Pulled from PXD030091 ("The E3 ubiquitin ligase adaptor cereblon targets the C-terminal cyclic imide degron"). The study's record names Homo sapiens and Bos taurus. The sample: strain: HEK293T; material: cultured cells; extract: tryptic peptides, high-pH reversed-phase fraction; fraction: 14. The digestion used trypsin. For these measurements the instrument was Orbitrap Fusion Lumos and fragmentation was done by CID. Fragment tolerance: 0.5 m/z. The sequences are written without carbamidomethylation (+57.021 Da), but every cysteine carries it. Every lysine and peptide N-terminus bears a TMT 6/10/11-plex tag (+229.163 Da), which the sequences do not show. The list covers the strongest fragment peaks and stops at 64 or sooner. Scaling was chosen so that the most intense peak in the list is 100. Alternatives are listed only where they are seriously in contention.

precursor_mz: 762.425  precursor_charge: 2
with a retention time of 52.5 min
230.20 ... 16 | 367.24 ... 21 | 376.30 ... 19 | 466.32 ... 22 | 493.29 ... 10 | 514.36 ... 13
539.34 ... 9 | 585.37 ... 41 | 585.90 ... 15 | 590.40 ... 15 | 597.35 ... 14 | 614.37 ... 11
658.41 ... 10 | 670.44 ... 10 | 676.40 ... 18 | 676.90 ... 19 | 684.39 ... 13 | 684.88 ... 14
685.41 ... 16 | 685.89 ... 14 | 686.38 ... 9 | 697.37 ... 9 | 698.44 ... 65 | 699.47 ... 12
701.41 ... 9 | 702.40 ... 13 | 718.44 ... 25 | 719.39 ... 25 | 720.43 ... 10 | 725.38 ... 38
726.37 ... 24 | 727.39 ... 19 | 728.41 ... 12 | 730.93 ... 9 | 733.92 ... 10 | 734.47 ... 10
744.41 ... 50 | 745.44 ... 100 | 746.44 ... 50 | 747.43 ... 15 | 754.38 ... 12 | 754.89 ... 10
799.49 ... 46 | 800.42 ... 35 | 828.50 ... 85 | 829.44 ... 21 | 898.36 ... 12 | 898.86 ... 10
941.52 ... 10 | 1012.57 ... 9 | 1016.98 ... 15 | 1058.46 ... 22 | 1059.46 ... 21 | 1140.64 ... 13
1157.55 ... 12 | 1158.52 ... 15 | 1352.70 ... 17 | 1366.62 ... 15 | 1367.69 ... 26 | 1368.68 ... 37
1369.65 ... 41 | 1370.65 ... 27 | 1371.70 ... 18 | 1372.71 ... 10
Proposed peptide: HVMQPYYK (90%)
Formula: C66[13C]8H112N14[15N]2O16S
Calculated monoisotopic mass: 1522.8372 Da
Share of listed intensity explained: 20%
Backbone bonds with an ion: 7 of 7
Source protein: DNA-dependent protein kinase catalytic subunit (PRKDC, P78527)
Residues: 783-790
Taxon: Homo sapiens
Annotation:
799.49 y4
725.38 b4
466.32 b2
1058.46 y6
367.24 b1
376.30 y1
685.41 y3-NH3
597.35 b3
684.39 y3-H2O
702.40 y3
1140.64 y7-NH3
1157.55 y7
493.29 b6^2
539.34 y2
697.37 a4